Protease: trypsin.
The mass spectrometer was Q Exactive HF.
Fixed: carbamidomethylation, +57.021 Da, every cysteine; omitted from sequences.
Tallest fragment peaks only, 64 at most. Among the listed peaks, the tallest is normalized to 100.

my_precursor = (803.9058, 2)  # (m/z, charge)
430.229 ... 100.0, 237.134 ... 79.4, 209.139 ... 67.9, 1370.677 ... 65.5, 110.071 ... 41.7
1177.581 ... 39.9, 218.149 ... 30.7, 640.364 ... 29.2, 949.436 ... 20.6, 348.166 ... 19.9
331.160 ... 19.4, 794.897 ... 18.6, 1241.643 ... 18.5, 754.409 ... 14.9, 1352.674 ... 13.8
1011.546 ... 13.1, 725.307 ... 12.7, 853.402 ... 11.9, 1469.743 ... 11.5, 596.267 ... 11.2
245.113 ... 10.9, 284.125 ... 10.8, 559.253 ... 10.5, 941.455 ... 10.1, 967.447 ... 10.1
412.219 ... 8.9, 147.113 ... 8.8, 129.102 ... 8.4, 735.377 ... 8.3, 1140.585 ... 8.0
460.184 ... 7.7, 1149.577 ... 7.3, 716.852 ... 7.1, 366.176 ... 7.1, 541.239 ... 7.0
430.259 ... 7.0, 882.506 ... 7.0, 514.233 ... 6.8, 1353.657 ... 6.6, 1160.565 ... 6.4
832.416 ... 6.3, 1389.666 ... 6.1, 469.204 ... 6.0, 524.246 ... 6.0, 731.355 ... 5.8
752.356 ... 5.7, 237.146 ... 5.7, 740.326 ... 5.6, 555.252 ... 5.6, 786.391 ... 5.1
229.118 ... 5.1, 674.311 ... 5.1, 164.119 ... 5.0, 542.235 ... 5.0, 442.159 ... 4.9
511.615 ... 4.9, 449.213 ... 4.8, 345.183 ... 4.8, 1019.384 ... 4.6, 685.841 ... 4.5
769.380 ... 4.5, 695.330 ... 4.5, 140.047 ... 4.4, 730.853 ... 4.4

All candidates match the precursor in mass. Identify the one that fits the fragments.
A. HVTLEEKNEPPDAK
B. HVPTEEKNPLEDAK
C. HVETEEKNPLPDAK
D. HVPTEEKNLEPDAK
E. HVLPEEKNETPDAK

Option C: HVETEEKNPLPDAK. Matched b and y ions: 12 for A, 11 for B, 23 for C, 13 for D and 13 for E.

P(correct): 99%
Peaks accounted for: 110.071 = imm H, 129.102 = y1-H2O, 147.113 = y1, 209.139 = a2, 218.149 = y2, 229.118 = internal VE, 237.134 = b2, 284.125 = internal PDA, 348.166 = b3-H2O, 366.176 = b3, 412.219 = y4-H2O, 430.229 = y4, 449.213 = b4-H2O, 596.267 = b5, 640.364 = y6, 685.841 = y12 2+, 695.330 = b12 2+, 725.307 = b6, 730.853 = b13 2+, 731.355 = b13 2+ isotope, 735.377 = y13 2+, 754.409 = y7, 794.897 = precursor-H2O 2+, 853.402 = b7, 882.506 = y8, 949.436 = b8-H2O, 967.447 = b8, 1011.546 = y9, 1140.585 = y10, 1160.565 = b10-NH3, 1177.581 = b10, 1241.643 = y11, 1352.674 = y12-H2O, 1353.657 = y12-NH3, 1370.677 = y12, 1389.666 = b12, 1469.743 = y13